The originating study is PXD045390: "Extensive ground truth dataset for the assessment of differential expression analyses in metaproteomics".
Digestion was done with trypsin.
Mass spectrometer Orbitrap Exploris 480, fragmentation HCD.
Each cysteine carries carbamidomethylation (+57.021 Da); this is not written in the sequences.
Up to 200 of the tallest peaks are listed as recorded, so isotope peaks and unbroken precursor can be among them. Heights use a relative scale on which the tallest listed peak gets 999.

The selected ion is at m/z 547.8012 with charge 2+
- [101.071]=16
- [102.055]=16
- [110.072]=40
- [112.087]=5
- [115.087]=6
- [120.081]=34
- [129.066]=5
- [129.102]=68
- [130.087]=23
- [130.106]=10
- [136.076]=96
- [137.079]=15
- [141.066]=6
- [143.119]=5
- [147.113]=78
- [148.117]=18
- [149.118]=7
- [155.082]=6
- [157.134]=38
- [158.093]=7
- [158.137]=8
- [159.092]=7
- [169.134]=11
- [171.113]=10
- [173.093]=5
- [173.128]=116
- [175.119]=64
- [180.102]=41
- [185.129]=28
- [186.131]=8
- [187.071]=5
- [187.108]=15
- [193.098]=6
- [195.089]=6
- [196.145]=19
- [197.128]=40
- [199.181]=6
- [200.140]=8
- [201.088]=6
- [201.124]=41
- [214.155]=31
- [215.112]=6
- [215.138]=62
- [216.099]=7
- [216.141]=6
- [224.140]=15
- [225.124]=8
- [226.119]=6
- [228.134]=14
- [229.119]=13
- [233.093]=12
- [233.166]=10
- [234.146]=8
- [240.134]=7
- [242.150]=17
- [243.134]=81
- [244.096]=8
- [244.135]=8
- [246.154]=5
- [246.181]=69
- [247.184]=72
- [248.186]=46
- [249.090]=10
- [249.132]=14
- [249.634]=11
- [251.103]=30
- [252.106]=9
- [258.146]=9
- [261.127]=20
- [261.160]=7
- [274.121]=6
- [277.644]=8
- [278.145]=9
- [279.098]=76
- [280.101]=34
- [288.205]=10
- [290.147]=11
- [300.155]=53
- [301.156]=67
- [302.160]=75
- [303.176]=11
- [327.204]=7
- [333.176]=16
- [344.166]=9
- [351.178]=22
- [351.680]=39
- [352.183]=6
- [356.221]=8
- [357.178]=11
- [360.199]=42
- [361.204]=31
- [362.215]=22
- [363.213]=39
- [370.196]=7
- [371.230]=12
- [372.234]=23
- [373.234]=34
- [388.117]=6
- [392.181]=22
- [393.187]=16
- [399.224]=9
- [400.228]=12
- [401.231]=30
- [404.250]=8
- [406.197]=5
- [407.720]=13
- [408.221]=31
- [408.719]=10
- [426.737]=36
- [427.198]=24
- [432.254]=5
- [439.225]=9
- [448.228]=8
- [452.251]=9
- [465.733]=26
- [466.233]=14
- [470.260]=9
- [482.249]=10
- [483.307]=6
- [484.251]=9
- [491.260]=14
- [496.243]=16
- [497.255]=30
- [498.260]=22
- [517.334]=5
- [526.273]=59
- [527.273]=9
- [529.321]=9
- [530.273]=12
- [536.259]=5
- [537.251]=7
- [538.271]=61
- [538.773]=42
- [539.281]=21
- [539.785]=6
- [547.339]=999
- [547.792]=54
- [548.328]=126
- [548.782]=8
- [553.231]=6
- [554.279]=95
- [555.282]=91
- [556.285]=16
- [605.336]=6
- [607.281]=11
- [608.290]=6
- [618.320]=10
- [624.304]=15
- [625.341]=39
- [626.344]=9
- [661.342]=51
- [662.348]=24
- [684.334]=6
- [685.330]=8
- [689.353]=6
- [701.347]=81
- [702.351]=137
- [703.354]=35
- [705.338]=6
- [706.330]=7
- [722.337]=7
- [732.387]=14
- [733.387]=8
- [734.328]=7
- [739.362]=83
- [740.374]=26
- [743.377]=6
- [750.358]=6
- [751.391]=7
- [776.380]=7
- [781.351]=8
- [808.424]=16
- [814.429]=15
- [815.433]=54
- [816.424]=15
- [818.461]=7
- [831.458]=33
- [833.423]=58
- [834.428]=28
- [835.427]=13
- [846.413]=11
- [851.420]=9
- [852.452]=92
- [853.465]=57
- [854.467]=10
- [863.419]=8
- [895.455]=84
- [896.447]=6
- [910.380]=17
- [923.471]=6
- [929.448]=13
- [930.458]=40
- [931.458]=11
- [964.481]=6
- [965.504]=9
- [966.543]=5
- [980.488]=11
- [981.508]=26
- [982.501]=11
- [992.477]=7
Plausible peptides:
1) LELNVVHDR 99%
Modifications: none | Formula: C47H79N15O15 | Monoisotopic mass: 1093.5880 Da | Matched intensity: 10% | Cleavages seen: 7 of 8 | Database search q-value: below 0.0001
Fragment annotation: 102.06 -> immonium E, 110.07 -> immonium H, 112.09 -> immonium R-NH3, 158.09 -> y1-NH3, 175.12 -> y1, 215.14 -> a2, 216.14 -> a2 isotope, 225.12 -> b2-H2O, 243.13 -> b2, 244.14 -> b2 isotope, 290.15 -> y2, 356.22 -> b3, 370.20 -> y6²⁺, 426.74 -> y7²⁺, 452.25 -> b4-H2O, 470.26 -> b4, 482.25 -> y8-H2O²⁺, 491.26 -> y8²⁺, 526.27 -> y4, 527.27 -> y4 isotope, 625.34 -> y5, 626.34 -> y5 isotope, 964.48 -> y8-NH3, 981.51 -> y8
Probable co-eluting peptide: YDIFGHGGAR (2+), giving 246.15 -> y2, 279.10 -> b2, 303.18 -> y3, 360.20 -> y4, 392.18 -> b3, 497.26 -> y5, 554.28 -> y6, 701.35 -> y7, 814.43 -> y8